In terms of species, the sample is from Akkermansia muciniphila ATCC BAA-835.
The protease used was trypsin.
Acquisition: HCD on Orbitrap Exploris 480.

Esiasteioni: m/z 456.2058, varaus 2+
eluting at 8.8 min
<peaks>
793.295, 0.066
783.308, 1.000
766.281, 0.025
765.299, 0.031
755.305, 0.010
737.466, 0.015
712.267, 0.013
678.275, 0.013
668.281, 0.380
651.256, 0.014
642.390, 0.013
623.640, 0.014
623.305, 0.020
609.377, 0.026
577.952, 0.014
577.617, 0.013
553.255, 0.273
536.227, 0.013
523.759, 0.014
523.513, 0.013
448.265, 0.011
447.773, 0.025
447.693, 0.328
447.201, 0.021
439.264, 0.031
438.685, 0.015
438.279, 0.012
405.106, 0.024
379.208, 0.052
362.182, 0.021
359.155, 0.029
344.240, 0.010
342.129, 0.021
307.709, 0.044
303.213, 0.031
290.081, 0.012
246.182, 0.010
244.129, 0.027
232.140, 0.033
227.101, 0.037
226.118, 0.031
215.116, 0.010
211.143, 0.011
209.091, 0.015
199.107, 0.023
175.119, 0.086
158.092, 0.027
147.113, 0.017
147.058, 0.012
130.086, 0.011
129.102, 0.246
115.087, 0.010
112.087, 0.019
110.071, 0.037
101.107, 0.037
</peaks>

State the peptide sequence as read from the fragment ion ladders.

The precursor at m/z 456.2058 with charge 2+ has a neutral mass of 910.397 Da.

y series, read from the C-terminus, starting from water plus a proton (19.018):
y1 175.119: +156.101 = R
y2 232.140: +57.021 = G
y3 379.208: +147.068 = F
y? 553.255: +174.047 = tentatively A + C, or S + S, order unknown
y? 668.281: +115.026 = D
y? 783.308: +115.027 = D
MH+ exceeds the last y ion by 128.10, corresponding to K

The b-ion series, read from the N-terminus, with a start of 1.007 (one proton):
b2 244.129: +243.122 = tentatively D + K, or R + S, order unknown
b3 359.155: +115.026 = D

Combined: KDD[174.047]FGR. These steps give only the mass of each gap.

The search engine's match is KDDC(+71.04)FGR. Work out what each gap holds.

C(+71.04) weighs 174.046, for the gap of 174.047.
The whole peptide comes to 910.397 Da, against 910.397 measured.

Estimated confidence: 0.90
Fragment assignments: 175.119 is y1 | 232.140 is y2 | 379.208 is y3 | 553.255 is y4 | 668.281 is y5 | 783.308 is y6 | 244.129 is b2 | 359.155 is b3 | 158.092 is y1-NH3 | 215.116 is y2-NH3 | 362.182 is y3-NH3 | 536.227 is y4-NH3 | 651.256 is y5-NH3 | 765.299 is y6-H2O | 766.281 is y6-NH3 | 226.118 is b2-H2O | 227.101 is b2-NH3 | 342.129 is b3-NH3 | 101.107 is a1 | 447.201 is parent-H2O++ | 447.693 is parent-NH3++ | 290.081 is internal-DC(+71.04) | 405.106 is internal-DDC(+71.04) | 112.087 is imm(R-NH3)